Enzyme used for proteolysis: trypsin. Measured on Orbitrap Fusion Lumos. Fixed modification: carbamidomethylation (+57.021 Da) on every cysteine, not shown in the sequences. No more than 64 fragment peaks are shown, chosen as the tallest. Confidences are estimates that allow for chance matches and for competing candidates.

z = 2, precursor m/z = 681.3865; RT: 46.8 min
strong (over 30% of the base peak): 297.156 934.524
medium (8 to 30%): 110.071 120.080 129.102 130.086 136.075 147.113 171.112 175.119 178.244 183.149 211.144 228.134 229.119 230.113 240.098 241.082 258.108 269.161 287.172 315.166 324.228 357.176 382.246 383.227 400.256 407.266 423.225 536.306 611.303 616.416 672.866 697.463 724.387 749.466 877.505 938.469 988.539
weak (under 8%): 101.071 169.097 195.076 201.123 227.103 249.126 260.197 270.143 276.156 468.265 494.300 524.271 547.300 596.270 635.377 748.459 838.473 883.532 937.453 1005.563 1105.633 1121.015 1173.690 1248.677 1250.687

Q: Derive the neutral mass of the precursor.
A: Evaluating 2 × (m/z − 1.00728) gives 1360.758 Da.

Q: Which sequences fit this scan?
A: IGGSIPIISTFEK
ID confidence: 99%
Other candidates: -

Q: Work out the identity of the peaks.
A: 120.08 immonium F, 129.10 y1-18, 130.09 y1-17, 147.11 y1, 171.11 b2, 183.15 internal IP-28, 201.12 internal SI, 211.14 internal IP, 228.13 b3, 276.16 y2, 287.17 a4, 297.16 b4-18, 315.17 b4, 324.23 internal IPI, 423.23 y3, 524.27 y4, 611.30 y5, 724.39 y6, 934.52 y8, 1248.68 y12
Another precursor seems to contribute: QEVQEIVEFLK, charge 2, m/z 681.37; its peaks: 258.11 b2, 260.20 y2, 357.18 b3, 407.27 y3, 536.31 y4, 635.38 y5, 748.46 y6, 877.51 y7, 1005.56 y8